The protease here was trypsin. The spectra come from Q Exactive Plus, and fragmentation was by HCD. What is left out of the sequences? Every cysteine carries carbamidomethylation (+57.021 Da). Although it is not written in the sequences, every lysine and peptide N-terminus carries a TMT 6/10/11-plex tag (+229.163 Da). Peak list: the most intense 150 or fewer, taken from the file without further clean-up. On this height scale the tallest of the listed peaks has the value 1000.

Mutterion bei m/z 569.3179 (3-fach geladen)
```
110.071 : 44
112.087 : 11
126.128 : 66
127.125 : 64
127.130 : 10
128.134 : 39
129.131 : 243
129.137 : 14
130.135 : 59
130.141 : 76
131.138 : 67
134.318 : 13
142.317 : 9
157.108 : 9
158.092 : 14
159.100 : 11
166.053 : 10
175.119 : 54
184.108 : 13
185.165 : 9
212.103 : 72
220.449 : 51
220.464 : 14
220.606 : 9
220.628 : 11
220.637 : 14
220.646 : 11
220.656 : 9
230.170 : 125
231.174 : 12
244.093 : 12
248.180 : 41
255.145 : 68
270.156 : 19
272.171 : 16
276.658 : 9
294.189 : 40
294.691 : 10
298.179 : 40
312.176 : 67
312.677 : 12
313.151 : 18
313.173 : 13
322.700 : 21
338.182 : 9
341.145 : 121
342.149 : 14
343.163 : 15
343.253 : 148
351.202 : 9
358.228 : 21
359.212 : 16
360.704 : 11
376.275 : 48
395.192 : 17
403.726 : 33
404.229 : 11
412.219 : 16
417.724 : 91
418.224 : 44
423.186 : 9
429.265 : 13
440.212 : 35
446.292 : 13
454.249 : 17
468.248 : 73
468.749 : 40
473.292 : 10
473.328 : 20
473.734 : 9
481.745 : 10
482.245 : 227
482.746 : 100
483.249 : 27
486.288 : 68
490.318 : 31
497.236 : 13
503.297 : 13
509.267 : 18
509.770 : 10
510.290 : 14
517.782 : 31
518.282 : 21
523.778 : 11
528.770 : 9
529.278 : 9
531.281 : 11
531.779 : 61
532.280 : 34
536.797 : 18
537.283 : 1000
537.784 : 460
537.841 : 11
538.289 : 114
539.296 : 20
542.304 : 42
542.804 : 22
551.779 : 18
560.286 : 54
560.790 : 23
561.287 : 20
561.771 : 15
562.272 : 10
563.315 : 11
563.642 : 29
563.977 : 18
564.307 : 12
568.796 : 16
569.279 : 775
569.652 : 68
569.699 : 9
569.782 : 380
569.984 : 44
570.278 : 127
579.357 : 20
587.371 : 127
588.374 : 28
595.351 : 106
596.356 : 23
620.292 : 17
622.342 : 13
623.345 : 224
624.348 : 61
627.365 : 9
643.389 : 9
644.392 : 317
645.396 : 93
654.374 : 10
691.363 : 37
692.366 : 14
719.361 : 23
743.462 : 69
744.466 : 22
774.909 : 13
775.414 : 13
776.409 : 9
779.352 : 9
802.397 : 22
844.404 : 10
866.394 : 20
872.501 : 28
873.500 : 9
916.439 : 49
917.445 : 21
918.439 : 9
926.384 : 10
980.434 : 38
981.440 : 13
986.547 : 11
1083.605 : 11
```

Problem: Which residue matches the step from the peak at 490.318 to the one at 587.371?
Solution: A residue mass of 97.053, that of proline (P), matches the observed gap of 97.053.

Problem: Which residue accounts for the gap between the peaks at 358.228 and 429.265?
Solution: The gap amounts to 71.037; the matching residue is alanine (A) at residue mass 71.037.

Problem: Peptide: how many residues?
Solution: Its length is 12 residues.

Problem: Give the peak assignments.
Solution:
376.275  y1+ +K
490.318  y2+ +N
587.371  y3+ +P
294.189  y3++
644.392  y4+ +G
322.700  y4++
743.462  y5+ +V
872.501  y6+ +E
986.547  y7+ +N
1083.605  y8+ +P
542.304  y8++
358.228  b1+ +Q
429.265  b2+ +A
486.288  b3+ +G
623.345  b4+ +H
312.176  b4++
360.704  b5++ +P
417.724  b6++ +N
482.245  b7++ +E
531.779  b8++ +V
560.286  b9++ +G
473.292  y2-NH3+
627.365  y4-NH3+
473.734  b7-NH3++
551.779  b9-NH3++
595.351  a4+
563.315  prec-H2O+++
563.642  prec-NH3+++
341.145  int. PNE
343.163  int. NEV
440.212  int. PNEV
497.236  int. PNEVG
110.071  immonium H
230.170  whole tag
126.128  reporter ion
127.125  reporter ion
127.130  reporter ion
128.134  reporter ion
129.131  reporter ion
129.137  reporter ion
130.135  reporter ion
130.141  reporter ion
131.138  reporter ion
231.174  whole tag isotope
294.691  y3++ isotope
312.677  b4++ isotope
342.149  int. PNE isotope
418.224  b6++ isotope
482.746  b7++ isotope
483.249  b7++ 2nd isotope
532.280  b8++ isotope
542.804  y8++ isotope
560.790  b9++ isotope
561.287  b9++ 2nd isotope
563.977  prec-NH3+++ isotope
564.307  prec-NH3+++ 2nd isotope
588.374  y3+ isotope
596.356  a4+ isotope
624.348  b4+ isotope
645.396  y4+ isotope
744.466  y5+ isotope
873.500  y6+ isotope

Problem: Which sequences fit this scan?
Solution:
1. QAGHPNEVGPNK 0.99

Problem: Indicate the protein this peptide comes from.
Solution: Gamma-glutamyltransferase family protein (E8L03_02690, A0ABX6NM64), residues 410 to 421; the same sequence is also encoded elsewhere (other genes: 1).

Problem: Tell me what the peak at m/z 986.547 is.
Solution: The ion y7+ accounts for m/z 986.547: the last 7 residues (NEVGPNK), charge 1+.